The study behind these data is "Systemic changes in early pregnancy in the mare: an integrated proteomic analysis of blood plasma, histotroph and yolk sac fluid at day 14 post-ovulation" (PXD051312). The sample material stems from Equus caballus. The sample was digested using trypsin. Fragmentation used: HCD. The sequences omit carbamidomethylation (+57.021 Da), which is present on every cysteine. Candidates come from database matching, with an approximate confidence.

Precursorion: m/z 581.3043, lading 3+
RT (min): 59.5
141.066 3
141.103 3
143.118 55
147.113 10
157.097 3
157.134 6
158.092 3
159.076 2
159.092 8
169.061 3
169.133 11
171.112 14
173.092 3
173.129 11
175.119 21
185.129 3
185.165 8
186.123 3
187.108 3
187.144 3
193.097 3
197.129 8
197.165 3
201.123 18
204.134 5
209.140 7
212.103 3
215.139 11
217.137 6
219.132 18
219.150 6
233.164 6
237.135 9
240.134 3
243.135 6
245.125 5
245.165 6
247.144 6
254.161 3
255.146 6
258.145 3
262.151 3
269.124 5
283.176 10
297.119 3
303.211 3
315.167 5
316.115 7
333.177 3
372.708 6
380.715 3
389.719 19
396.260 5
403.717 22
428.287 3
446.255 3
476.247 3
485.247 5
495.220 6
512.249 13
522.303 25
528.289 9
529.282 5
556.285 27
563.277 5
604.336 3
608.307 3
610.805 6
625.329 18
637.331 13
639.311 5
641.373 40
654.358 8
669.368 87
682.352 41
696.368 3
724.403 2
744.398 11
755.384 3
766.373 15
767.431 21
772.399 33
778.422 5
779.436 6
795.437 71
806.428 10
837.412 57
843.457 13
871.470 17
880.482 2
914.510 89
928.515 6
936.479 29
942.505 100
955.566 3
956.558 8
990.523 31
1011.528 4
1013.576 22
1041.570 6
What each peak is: 175.119 -> y1 | 262.151 -> y2 | 522.303 -> y4 | 637.331 -> y5 | 766.373 -> y6 | 837.412 -> y7 | 936.479 -> y8 | 485.247 -> b4 | 556.285 -> b5 | 669.368 -> b6 | 806.428 -> b7 | 403.717 -> b7^2 | 610.805 -> b11^2 | 158.092 -> y1-17 | 245.125 -> y2-17 | 269.124 -> b2-17 | 528.289 -> a5 | 641.373 -> a6 | 316.115 -> int(AED)
Best hit: ERQAALHVAEDFISR 0.99
PTMs: none
Formula: C75H120N24O24
Monoisotopic mass: 1740.8907 Da
Share of listed intensity explained: 30%
Bonds covered: 10 of 14
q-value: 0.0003
Protein: Macrophage-capping protein (CAPG, A0A3Q2H7R9)
Protein's organism: Equus caballus
Precursor neutral mass: 1740.891 Da
Residues whose order the peaks leave open: E1-A4, F12-I13